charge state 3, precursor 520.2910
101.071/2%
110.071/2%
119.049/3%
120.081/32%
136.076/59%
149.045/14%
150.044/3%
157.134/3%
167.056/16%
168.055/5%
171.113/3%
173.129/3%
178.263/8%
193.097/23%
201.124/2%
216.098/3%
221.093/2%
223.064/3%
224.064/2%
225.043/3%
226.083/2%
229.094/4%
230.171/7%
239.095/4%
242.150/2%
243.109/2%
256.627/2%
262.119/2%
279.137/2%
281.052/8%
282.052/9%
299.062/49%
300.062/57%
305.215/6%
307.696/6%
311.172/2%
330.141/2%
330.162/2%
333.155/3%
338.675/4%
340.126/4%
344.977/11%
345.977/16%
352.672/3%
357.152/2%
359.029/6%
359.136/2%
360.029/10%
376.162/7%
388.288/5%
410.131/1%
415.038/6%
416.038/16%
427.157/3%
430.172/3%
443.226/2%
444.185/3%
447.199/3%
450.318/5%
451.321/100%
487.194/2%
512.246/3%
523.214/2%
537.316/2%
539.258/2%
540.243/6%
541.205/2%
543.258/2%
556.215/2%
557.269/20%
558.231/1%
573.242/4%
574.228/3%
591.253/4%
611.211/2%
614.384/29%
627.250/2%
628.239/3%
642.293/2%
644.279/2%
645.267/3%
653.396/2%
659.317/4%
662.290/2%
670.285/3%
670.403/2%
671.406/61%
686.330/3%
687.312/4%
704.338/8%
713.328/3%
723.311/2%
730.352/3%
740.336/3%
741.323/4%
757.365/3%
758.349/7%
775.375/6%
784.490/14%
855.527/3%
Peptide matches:
1. LSQNNFALGYK[+304.2071] (confidence 0.99)
PTMs: a TMTpro tag on K11; Calculated monoisotopic mass: 1557.8476 Da; Intensity explained: 55%; Cleavages seen: 8 of 10; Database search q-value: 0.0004; Precursor neutral mass: 1557.851 Da; Order taken from the database: L1-S2, Q3-N4
Fragment annotation: 101.071 is Q immonium | 120.081 is F immonium | 136.076 is Y immonium | 171.113 is int LG | 173.129 is a2 | 193.097 is int GY-CO | 201.124 is b2 | 216.098 is int SQ | 221.093 is int GY | 229.094 is int NN | 242.150 is int ALG | 243.109 is int QN | 262.119 is int NF | 305.215 is cleaved tag | 307.696 is y2(2+) | 311.172 is b3-H2O | 330.141 is int SQN | 333.155 is int NFA | 357.152 is int QNN | 376.162 is int NNF | 443.226 is b4 | 444.185 is int SQNN | 447.199 is int NNFA | 451.321 is y1 | 539.258 is b5-H2O | 540.243 is b5-NH3 | 557.269 is b5 | 614.384 is y2 | 653.396 is y3-H2O | 671.406 is y3 | 686.330 is b6-H2O | 687.312 is b6-NH3 | 704.338 is b6 | 757.365 is b7-H2O | 758.349 is b7-NH3 | 775.375 is b7 | 784.490 is y4 | 855.527 is y5

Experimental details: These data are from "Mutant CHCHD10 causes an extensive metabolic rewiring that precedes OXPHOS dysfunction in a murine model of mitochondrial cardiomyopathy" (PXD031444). Species: Mus musculus. Sample details: material: heart. Digestion: trypsin. Acquisition details: instrument Orbitrap Fusion Lumos, fragmentation HCD.